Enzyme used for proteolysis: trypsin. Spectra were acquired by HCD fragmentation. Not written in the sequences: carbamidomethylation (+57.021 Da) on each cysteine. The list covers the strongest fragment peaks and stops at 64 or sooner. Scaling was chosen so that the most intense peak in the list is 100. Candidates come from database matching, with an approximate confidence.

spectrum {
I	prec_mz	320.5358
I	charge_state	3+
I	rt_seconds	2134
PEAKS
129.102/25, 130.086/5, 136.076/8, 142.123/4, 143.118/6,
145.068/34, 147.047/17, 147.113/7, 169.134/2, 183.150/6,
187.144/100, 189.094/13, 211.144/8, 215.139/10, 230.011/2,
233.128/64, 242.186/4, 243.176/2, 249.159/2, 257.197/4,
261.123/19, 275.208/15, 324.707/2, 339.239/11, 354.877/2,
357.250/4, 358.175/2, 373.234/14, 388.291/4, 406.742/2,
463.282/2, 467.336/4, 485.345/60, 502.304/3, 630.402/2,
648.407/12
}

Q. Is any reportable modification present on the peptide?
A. No modification to report.

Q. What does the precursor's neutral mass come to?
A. Multiplying (m/z − 1.00728) by 3 gives a neutral mass of 958.586 Da.

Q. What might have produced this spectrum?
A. TLPYPLKK
Match probability: 99%
Other contenders: none

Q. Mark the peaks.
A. y1-H2O at 129.102; y1-NH3 at 130.086; imm Y at 136.076; y1 at 147.113; internal-LP-CO at 183.150; a2 at 187.144; internal-LP at 211.144; b2 at 215.139; internal-PY-CO at 233.128; internal-LK at 242.186; y4++ at 243.176; y6+++ at 249.159; y2-H2O at 257.197; internal-PY at 261.123; y2 at 275.208; y5++ at 324.707; internal-PLK at 339.239; internal-PYP at 358.175; y6++ at 373.234; y3 at 388.291; y4-H2O at 467.336; y4 at 485.345; internal-YPLK at 502.304; y5 at 648.407